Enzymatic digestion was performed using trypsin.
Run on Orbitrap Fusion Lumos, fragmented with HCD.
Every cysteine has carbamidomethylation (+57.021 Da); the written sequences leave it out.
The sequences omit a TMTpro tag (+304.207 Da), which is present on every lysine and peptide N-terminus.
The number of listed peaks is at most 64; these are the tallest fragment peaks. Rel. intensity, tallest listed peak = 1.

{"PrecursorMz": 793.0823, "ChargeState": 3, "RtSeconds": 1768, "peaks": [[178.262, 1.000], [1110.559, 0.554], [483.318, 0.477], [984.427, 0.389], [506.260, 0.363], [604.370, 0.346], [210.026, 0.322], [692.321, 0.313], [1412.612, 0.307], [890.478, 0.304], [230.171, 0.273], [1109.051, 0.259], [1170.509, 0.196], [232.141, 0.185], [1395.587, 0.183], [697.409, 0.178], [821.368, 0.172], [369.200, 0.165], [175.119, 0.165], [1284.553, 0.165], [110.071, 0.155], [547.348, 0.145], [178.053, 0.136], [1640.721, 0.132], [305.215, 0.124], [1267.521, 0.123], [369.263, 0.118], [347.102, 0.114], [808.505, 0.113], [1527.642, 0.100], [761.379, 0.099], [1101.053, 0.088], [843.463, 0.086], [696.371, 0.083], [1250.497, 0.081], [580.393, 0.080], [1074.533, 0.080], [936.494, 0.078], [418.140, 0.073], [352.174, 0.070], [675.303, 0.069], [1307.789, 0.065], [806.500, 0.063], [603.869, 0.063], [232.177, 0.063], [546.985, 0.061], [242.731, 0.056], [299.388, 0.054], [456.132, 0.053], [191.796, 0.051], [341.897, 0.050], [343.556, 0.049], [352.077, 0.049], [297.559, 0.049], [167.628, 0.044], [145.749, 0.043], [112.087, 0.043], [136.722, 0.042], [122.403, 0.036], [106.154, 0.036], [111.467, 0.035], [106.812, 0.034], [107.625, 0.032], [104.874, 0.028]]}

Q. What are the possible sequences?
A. KIDQNWYEGEHHGR (almost certain)

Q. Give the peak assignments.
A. 175.119 is y1; 232.141 is y2; 369.200 is y3; 506.260 is y4; 692.321 is y6; 821.368 is y7; 984.427 is y8; 1170.509 is y9; 1284.553 is y10; 1412.612 is y11; 1527.642 is y12; 1640.721 is y13; 369.263 is b1++; 483.318 is b3++; 547.348 is b4++; 604.370 is b5++; 697.409 is b6++; 843.463 is b8++; 936.494 is b10++; 352.174 is y3-NH3; 675.303 is y6-NH3; 1267.521 is y10-NH3; 1395.587 is y11-NH3; 110.071 is imm(H); 112.087 is imm(R-NH3); 305.215 is whole tag

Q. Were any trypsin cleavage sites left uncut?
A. Number missed: 1, directly after K1.

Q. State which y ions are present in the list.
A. y1, y2, y3, y4, y6, y7, y8, y9, y10, y11, y12 and y13.

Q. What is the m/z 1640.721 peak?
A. m/z 1640.721, ion y13, the last 13 residues (IDQNWYEGEHHGR), charge 1+.